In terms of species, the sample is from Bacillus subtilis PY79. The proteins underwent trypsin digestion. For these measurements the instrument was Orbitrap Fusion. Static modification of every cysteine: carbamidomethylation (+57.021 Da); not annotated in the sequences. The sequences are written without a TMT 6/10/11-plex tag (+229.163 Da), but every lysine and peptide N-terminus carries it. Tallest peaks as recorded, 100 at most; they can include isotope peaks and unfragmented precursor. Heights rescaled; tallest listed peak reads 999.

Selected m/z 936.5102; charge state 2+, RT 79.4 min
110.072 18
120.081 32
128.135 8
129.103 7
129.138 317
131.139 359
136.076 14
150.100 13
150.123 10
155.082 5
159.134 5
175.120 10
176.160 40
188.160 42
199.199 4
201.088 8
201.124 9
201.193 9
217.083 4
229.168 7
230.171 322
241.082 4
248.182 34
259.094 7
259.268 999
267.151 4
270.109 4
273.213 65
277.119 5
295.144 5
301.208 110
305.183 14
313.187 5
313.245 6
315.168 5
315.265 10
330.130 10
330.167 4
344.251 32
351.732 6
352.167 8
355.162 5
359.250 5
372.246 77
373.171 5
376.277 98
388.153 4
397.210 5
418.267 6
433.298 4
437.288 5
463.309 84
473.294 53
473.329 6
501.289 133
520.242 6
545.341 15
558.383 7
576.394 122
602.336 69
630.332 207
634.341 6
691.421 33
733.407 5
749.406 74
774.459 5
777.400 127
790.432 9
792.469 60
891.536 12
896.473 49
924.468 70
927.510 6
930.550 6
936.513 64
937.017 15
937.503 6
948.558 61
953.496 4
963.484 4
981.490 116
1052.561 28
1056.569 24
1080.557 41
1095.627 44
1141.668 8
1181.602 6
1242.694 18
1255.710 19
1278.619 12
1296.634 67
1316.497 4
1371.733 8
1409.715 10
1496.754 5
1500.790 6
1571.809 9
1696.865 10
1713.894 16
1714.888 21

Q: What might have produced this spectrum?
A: AAEEFFGVTDLSK, 99%

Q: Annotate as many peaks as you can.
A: tag reporter at 131.139 | intact tag at 230.171 | tag reporter at 129.138 | b4 at 630.332 | b3 at 501.289 | b5 at 777.400 | y3 at 576.394 | b7 at 981.490 | b1 at 301.208 | y1 at 376.277 | y2 at 463.309 | b2 at 372.246 | a5 at 749.406 | b6 at 924.468 | a4 at 602.336 | b10 at 1296.634 | a1 at 273.213 | precursor^2+ at 936.513 | y7 at 948.558 | y5 at 792.469 | a3 at 473.294 | a6 at 896.473 | y8 at 1095.627 | b8 at 1080.557 | y4 at 691.421 | a2 at 344.251 | immonium F at 120.081 | a8 at 1052.561 | y9 at 1242.694 | precursor^2+ isotope at 937.017 | y6 at 891.536 | b10-18 at 1278.619 | AEE internal at 330.130 | b11 at 1409.715 | VT internal at 201.124 | y12 at 1571.809 | y10 at 1371.733 | tag reporter at 128.135 | FFG internal at 352.167 | AE internal at 201.088 | y3-18 at 558.383 | EE internal at 259.094 | y11 at 1500.790 | b9 at 1181.602 | precursor-18^2+ at 927.510 | y7-18 at 930.550 | FF internal at 295.144 | y5-18 at 774.459 | b12 at 1496.754 | y1-17 at 359.250 | EF internal at 277.119 | GVTD internal at 373.171 | TDL internal at 330.167 | a7 at 953.496 | FF-28 internal at 267.151 | EE-18 internal at 241.082 | b7-18 at 963.484 | TD internal at 217.083

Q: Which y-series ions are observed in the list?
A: y1, y2, y3, y4, y5, y6, y7, y8, y9, y10, y11 and y12.

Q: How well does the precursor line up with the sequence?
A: The error is -1.3 ppm relative to the theoretical m/z of 936.5114.

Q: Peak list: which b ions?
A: b1, b2, b3, b4, b5, b6, b7, b8, b9, b10, b11 and b12.